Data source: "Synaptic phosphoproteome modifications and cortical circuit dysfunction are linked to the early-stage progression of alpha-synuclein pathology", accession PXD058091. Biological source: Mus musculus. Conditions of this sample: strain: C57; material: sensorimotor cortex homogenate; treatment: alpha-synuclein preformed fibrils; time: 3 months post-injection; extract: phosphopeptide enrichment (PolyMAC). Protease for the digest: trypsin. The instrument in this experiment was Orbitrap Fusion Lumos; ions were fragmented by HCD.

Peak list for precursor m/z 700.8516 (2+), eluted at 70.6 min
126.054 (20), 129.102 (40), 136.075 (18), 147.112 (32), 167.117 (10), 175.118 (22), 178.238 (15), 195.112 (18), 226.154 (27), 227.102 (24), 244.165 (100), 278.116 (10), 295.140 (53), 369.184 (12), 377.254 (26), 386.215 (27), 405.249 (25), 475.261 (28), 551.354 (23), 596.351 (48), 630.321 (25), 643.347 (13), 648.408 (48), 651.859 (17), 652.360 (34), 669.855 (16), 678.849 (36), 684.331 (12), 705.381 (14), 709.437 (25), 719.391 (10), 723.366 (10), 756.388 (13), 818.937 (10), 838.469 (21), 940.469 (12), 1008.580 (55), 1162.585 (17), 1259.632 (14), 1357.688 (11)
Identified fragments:
y1: 175.12
y3: 386.22
y5: 596.35
y6: 709.44
y7: 838.47
y9: 1008.58
y3-NH3: 369.18
b3-H3PO4: 295.14
precursor-H3PO4 2+: 651.86
Proposed peptides:
#1 S(ph)PQGLELPLPNR 0.99
Modified residues: phosphorylation on S1; Intensity explained: 28%; Bond coverage: 6 of 11; Neutral mass: 1399.689 Da; Order not shown by the fragments: S1-Q3, G4-L5, P8-L9, P10-N11